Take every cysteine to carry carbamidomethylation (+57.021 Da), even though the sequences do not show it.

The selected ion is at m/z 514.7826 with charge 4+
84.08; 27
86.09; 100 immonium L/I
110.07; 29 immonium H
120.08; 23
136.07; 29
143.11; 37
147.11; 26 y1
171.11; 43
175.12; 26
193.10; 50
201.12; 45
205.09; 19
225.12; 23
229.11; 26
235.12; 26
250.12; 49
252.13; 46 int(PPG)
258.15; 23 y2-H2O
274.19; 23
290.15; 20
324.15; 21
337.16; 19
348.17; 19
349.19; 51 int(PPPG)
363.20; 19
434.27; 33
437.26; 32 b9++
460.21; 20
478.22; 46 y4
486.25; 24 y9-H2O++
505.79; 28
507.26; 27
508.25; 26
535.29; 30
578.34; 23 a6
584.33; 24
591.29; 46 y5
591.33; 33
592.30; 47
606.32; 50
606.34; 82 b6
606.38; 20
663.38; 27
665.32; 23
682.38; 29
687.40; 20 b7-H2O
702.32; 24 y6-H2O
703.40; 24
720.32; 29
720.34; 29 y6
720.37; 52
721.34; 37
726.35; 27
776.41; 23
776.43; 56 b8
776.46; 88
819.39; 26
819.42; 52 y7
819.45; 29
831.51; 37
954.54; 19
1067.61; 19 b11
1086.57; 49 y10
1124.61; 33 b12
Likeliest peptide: AVVAQHVAPPPGIVEIDSEK
Probability correct: 99%
Modified residues: none | Molecular formula: C92H150N24O29 | Mass error: +0.6 ppm | Bond coverage: 11 of 19 | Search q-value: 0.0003 | Measured neutral mass: 2055.101 Da

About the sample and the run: Taxonomy: Homo sapiens. Tryptic peptides from 4 µg cell lysate, injected onto 2 m monolithic silica C18 capillary column (100 µm i.d.), 8 h gradient at 500 nL/min, TripleTOF 5600. The peptides come from proteins digested with trypsin. Spectrometer: TripleTOF 5600.